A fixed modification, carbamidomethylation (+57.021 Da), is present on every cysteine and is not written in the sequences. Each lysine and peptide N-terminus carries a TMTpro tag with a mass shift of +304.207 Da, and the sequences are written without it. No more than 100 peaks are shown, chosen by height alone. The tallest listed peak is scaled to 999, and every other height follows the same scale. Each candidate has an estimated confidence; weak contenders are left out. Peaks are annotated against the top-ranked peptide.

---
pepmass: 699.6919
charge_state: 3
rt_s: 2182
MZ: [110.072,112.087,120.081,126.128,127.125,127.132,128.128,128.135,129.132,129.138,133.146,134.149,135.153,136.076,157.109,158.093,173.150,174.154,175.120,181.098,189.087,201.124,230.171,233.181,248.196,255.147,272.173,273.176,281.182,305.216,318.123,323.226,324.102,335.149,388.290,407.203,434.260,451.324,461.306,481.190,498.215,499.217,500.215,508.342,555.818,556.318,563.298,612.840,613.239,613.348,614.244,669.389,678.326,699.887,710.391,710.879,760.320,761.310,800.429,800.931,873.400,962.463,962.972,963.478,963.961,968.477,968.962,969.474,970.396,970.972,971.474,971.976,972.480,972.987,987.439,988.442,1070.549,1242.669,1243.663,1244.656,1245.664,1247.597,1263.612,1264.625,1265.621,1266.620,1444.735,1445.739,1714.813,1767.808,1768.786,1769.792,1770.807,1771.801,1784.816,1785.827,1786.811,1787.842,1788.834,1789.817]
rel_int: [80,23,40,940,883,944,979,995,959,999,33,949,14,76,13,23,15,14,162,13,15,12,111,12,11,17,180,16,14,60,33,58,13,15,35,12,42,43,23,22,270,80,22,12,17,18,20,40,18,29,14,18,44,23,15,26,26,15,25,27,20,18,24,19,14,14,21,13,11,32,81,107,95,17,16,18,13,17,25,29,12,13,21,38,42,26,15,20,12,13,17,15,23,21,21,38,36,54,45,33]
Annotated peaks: y(1) +R 175.120 | y(2) +C 335.149 | y(3) +Y 498.215 | y(4) +D 613.239 | y(5) +F 760.320 | y(6) +I 873.400 | y(7) +N 987.439 | b(1) +E 434.260 | b(2) +E 563.298 | b(3) +D 678.326 | b(4)++ +K 555.818 | b(5)++ +N 612.840 | b(6)++ +I 669.389 | b(8)++ +FD 800.429 | y(1)-H2O 157.109 | y(1)-NH3 158.093 | y(2)-NH3 318.123 | y(3)-NH3 481.190 | y(7)-NH3 970.396 | immonium R-NH3 112.087 | immonium F 120.081 | immonium Y 136.076 | whole tag 305.216 | reporter 126.128 | reporter 127.125 | reporter 127.132 | reporter 128.128 | reporter 128.135 | reporter 129.132 | reporter 129.138 | reporter 133.146 | reporter 134.149 | reporter 135.153 | y(3) isotope 499.217 | y(3) 2nd isotope 500.215 | b(4)++ isotope 556.318 | y(4) isotope 614.244 | b(8)++ isotope 800.931 | y(7) isotope 988.442
ID: EEDKNIFDYCR
Estimated confidence: confident, 99%
Modifications: only the fixed ones; Monoisotopic mass: 2096.0494 Da; Taxon: Mus musculus; Neutral mass: 2096.054 Da; Order taken from the database: none

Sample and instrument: The sample derives from Mus musculus. Experimental condition: material: medial prefrontal cortex. Digestion: trypsin. Data acquired on Orbitrap Fusion Lumos.